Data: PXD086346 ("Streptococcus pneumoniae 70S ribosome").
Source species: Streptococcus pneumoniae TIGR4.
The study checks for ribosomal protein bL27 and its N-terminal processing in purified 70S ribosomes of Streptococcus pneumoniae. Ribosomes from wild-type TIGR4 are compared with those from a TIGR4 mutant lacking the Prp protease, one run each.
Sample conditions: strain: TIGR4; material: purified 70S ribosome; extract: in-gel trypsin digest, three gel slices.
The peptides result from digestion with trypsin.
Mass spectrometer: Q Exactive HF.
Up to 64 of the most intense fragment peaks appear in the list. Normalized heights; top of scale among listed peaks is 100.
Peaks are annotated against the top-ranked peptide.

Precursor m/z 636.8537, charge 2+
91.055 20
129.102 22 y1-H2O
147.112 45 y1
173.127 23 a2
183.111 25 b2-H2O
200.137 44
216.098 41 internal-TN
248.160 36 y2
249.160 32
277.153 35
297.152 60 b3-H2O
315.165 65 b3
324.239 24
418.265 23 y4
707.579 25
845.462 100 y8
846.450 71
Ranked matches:
* VTNIPMAQVATK	very likely, 90%
Molecular formula: C55H97N15O17S
Cleavages seen: 5 of 11
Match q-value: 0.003
Source protein: Carbamoyl phosphate synthase large chain (carB, Q97QE4)
Species: Streptococcus pneumoniae
Measured neutral mass: 1271.693 Da
Order not shown by the fragments: V1-N3, P5-Q8, V9-A10